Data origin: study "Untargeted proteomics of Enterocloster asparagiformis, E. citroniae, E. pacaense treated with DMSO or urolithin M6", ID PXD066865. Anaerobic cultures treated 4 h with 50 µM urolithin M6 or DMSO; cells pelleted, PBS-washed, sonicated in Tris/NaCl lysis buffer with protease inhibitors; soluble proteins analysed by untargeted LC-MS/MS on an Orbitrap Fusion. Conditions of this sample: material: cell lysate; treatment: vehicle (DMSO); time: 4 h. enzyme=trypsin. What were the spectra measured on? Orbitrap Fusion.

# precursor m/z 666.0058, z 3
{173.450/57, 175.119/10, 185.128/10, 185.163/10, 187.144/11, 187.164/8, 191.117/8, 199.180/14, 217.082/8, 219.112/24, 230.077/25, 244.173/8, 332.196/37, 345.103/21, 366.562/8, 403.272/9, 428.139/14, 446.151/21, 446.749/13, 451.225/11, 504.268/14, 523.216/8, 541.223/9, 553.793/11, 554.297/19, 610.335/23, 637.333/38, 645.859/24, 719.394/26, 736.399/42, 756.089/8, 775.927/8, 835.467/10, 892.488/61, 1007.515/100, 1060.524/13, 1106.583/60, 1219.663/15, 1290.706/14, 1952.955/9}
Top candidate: GGDDTLFALVDGVVK(+58.01)FER (75%)
Precursor neutral mass: 1994.996 Da
Marked peaks:
175.119	y1
451.225	y3
637.333	y4
736.399	y5
835.467	y6
892.488	y7
446.749	y7++
1007.515	y8
504.268	y8++
1106.583	y9
553.793	y9++
1219.663	y10
610.335	y10++
1290.706	y11
645.859	y11++
719.394	y12++
775.927	y13++
230.077	b3
345.103	b4
446.151	b5
428.139	b5-H2O
541.223	b6-H2O
185.128	internal AL
191.117	internal FA-CO
217.082	internal DT
219.112	internal FA
332.196	internal LFA